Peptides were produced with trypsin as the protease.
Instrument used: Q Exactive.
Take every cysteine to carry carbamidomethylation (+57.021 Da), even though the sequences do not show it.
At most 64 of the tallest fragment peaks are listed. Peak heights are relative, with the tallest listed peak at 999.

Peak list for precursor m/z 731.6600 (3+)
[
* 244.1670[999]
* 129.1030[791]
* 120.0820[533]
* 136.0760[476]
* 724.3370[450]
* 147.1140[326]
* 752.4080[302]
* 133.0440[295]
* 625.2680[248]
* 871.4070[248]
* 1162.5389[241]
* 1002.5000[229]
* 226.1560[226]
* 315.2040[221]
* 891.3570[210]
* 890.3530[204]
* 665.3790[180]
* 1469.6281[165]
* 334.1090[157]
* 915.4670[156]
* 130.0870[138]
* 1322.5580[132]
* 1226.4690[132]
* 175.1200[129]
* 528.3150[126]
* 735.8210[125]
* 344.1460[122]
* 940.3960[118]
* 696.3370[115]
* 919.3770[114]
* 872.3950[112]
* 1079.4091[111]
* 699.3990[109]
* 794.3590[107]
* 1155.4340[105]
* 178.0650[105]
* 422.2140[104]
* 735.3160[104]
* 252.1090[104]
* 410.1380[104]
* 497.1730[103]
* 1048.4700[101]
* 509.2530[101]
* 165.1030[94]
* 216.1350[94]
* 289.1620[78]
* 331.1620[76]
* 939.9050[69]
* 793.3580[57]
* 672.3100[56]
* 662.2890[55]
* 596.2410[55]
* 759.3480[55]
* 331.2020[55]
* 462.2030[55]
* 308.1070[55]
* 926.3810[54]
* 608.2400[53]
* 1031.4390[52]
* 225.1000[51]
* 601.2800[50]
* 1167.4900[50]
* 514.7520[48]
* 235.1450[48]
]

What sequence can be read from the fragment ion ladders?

Precursor: m/z 731.6600; charge: 3+; neutral mass: 2191.958 Da.

Beginning at water plus a proton (19.018), read the y ions from the C-terminus:
y1 147.1140: +128.0962 = K
y2 244.1670: +97.0530 = P
y3 315.2040: +71.0370 = A
y5 528.3150: +213.1110 = a gap, perhaps G + R, or N + V
y6 665.3790: +137.0640 = H
y7 752.4080: +87.0290 = S
y8 915.4670: +163.0590 = Y
y9 1002.5000: +87.0330 = S
y10 1162.5389: +160.0389 = C(+57.02)
y11 1322.5580: +160.0191 = C(+57.02)
y12 1469.6281: +147.0701 = F
From the final y ion to the full peptide (MH+): 723.34 = a gap of unknown composition

b series, N-terminal end first, starting from the mass of a proton (1.007):
b2 216.1350: +215.1277 = a gap, perhaps K + S
b3 331.1620: +115.0270 = D
b4 462.2030: +131.0410 = M
b5 625.2680: +163.0650 = Y
b6 724.3370: +99.0690 = V
b7 871.4070: +147.0700 = F
b8 1031.4390: +160.0320 = C(+57.02)

Putting the steps together: <215.1277>DMYVFCCSYSH<213.1110>APK. This is not a full sequence.

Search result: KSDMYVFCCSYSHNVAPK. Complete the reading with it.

The gap of 215.1277 is KS, calculated 215.127.
The gap of 213.1110 is NV, calculated 213.111.
The peptide's calculated mass is 2191.949 Da.

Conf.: high, 99%
Peak assignments:
  147.1140 y1
  244.1670 y2
  315.2040 y3
  528.3150 y5
  665.3790 y6
  752.4080 y7
  915.4670 y8
  1002.5000 y9
  1162.5389 y10
  1322.5580 y11
  1469.6281 y12
  735.3160 y12++
  216.1350 b2
  331.1620 b3
  462.2030 b4
  625.2680 b5
  724.3370 b6
  871.4070 b7
  1031.4390 b8
  596.2410 b9++
  890.3530 b14++
  129.1030 y1-H2O
  130.0870 y1-NH3
  226.1560 y2-H2O
  608.2400 b5-NH3
  696.3370 a6
  225.1000 SH internal
  252.1090 HN internal
  308.1070 FC internal
  334.1090 SDM internal
  410.1380 DMY internal
  422.2140 HNVA internal
  497.1730 SDMY internal
  120.0820 imm. F
  133.0440 imm. C(cam)
  136.0760 imm. Y
  735.8210 y12++ M+1